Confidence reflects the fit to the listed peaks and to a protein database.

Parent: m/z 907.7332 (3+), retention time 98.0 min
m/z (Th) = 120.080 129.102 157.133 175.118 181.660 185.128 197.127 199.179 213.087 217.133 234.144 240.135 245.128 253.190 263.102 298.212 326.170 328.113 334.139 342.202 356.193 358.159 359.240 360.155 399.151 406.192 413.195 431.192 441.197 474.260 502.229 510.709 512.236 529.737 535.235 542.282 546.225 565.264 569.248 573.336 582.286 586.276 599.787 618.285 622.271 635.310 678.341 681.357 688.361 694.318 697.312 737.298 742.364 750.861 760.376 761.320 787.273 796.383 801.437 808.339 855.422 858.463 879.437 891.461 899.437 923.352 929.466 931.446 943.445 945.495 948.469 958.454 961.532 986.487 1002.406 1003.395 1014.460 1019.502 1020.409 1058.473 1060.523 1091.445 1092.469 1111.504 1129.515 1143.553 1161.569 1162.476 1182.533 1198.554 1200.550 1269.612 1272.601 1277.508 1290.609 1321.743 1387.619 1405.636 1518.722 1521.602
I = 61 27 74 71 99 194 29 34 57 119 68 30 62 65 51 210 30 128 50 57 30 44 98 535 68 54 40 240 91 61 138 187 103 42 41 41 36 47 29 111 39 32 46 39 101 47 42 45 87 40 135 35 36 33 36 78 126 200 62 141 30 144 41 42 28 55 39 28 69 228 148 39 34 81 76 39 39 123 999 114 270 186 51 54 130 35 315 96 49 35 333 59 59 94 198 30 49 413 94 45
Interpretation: DPDIAGQVFDAAPFDAAPDADSEGDSK [0.99]
Modifications: none; Chemical formula: C116H169N29O47; Matched intensity: 50%; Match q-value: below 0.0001; From protein: Signal peptidase I (lepB, P9WKA1); Species: Mycobacterium tuberculosis; Measured neutral mass: 2720.178 Da; Residues the ladder does not order: D1-P2, G6-Q7, P13-F14, G24-D25, S26-K27
Interpreted peaks: immonium F 120.080; y1-18 129.102; b2 213.087; y2 234.144; internal AAP 240.135; internal PDI 326.170; b3 328.113; internal FDA 334.139; internal AGQV 356.193; internal PFD 360.155; internal PDAD 399.151; y4 406.192; internal APFD 431.192; b4 441.197; internal PFDAA 502.229; y10^2+ 510.709; b5 512.236; y5 535.235; y11^2+ 546.225; internal PDIAGQ 582.286; y6 622.271; b7 697.312; y7 737.298; y15^2+ 761.320; b8 796.383; y8 808.339; y9 923.352; b9 943.445; y10-18 1002.406; y10 1020.409; b10 1058.473; y11 1091.445; b11-18 1111.504; b11 1129.515; y12 1162.476; b12-18 1182.533; b12 1200.550; y13 1277.508
Likely interfering peptide: IAILDETDSGLDVDALR, 2+, precursor 908.47. Ions: y1 175.118; b2 185.128; b3 298.212; y3 359.240; y5 573.336; y6 688.361; y8 858.463; y9 945.495; y10 1060.523; y11 1161.569; y12 1290.609; y13 1405.636; y14 1518.722

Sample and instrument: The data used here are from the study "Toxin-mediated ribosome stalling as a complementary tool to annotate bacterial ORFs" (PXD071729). The sample was obtained from Mycobacterium tuberculosis H37Rv. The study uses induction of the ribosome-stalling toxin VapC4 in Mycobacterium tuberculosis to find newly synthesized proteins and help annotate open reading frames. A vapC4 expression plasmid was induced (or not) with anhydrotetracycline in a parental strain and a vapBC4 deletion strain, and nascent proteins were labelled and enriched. Protease used: trypsin. The mass spectrometer used for acquisition was Orbitrap Eclipse.